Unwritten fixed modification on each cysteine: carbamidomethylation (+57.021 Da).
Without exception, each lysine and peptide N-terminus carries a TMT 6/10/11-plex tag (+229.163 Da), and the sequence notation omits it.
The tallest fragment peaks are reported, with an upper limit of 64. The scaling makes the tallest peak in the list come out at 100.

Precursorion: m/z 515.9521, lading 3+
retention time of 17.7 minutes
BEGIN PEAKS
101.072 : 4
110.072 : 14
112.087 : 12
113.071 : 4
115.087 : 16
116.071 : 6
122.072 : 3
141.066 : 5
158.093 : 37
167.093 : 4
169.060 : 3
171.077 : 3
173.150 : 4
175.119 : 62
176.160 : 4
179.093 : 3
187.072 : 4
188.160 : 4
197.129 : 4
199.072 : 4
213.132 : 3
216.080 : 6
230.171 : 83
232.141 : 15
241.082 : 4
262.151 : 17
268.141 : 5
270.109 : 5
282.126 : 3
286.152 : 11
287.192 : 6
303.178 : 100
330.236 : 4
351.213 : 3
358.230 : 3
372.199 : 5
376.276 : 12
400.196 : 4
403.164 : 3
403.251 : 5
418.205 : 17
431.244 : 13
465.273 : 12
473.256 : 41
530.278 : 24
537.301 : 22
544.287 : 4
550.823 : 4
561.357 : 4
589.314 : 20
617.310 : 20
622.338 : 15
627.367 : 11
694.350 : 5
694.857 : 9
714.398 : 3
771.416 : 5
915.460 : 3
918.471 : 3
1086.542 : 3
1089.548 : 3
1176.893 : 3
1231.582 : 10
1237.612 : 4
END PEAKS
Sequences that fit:
1) GADGSPGKDGAR - 99%
Elemental formula: C58[13C]8H110N18[15N]2O22 | Theoretical neutral mass: 1544.8313 Da | Precursor error: +2.1 ppm | Share of listed intensity explained: 67% | Organism: Mus musculus | Neutral mass: 1544.834 Da | Stretches of unproven order: P6-K8, G10-A11
Explained peaks:
BEGIN PEAKS
101.072 : 4 ?
110.072 : 14 ?
112.087 : 12 imm R-NH3
113.071 : 4 ?
115.087 : 16 ?
116.071 : 6 ?
122.072 : 3 ?
141.066 : 5 ?
158.093 : 37 y1-NH3
167.093 : 4 ?
169.060 : 3 ?
171.077 : 3 ?
173.150 : 4 ?
175.119 : 62 y1
176.160 : 4 ?
179.093 : 3 ?
187.072 : 4 int(AD)
188.160 : 4 ?
197.129 : 4 ?
199.072 : 4 ?
213.132 : 3 ?
216.080 : 6 ?
230.171 : 83 tag ion
232.141 : 15 ?
241.082 : 4 ?
262.151 : 17 ?
268.141 : 5 ?
270.109 : 5 ?
282.126 : 3 ?
286.152 : 11 y3-NH3
287.192 : 6 b1
303.178 : 100 y3
330.236 : 4 a2
351.213 : 3 ?
358.230 : 3 b2
372.199 : 5 ?
376.276 : 12 ?
400.196 : 4 y4-H2O
403.164 : 3 ?
403.251 : 5 ?
418.205 : 17 y4
431.244 : 13 ?
465.273 : 12 y7^2+
473.256 : 41 b3
530.278 : 24 b4
537.301 : 22 y9^2+
544.287 : 4 ?
550.823 : 4 ?
561.357 : 4 ?
589.314 : 20 a5
617.310 : 20 b5
622.338 : 15 b9^2+
627.367 : 11 int(PGKD)
694.350 : 5 ?
694.857 : 9 ?
714.398 : 3 ?
771.416 : 5 ?
915.460 : 3 ?
918.471 : 3 ?
1086.542 : 3 ?
1089.548 : 3 ?
1176.893 : 3 ?
1231.582 : 10 ?
1237.612 : 4 ?
END PEAKS

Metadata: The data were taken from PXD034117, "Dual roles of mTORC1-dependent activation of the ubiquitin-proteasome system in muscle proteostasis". Organism of origin: Mus musculus. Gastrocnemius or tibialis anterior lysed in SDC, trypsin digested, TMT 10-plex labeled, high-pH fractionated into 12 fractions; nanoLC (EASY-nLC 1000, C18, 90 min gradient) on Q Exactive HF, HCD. Sample conditions: material: skeletal muscle. Protease: trypsin. Data were collected on Q Exactive HF.